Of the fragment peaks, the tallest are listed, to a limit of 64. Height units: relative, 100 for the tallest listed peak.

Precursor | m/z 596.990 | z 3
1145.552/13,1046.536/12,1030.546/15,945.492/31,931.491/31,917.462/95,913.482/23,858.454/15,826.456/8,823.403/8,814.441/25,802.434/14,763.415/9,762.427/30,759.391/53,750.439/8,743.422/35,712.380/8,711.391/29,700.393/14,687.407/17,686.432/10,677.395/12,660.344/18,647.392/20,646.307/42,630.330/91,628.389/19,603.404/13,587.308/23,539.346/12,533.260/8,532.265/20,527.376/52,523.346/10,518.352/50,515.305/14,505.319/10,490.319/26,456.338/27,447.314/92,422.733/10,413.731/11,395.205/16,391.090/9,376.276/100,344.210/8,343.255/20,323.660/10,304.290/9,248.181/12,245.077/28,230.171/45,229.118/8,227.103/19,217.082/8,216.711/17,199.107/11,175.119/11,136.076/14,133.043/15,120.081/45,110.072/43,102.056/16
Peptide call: [TMT6plex]-VADDLTSVINHGYR 0.99
Modified residues: a TMT 6/10/11-plex tag on the N-terminus; Elemental formula: C75[13C]4H126N21[15N]O25; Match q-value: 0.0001; Taxon: Rattus norvegicus; Precursor neutral mass: 1787.948 Da; Stretches of unproven order: V1-D3, G12-Y13
What each peak is:
y1+	175.119
y3+	395.205
y4+	532.265
y5+	646.307
y5++	323.660
y6+	759.391
y7+	858.454
y8+	945.492
y9+	1046.536
b3+	515.305
b4+	630.330
b5+	743.422
b7+	931.491
b8+	1030.546
b6-H2O+	826.456
b7-H2O+	913.482
imm H	110.072
imm Y	136.076
whole tag	230.171

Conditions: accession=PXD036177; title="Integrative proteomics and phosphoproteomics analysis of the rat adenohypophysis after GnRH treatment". Organism of origin: Rattus norvegicus. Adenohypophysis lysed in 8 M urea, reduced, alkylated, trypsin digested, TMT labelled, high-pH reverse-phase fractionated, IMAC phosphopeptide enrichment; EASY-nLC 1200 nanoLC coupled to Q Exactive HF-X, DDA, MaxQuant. Sample conditions: material: adenohypophysis; multiplexed conditions: negative control and GnRH (gonadorelin) treated. enzyme=trypsin. Note that fragmentation was by HCD.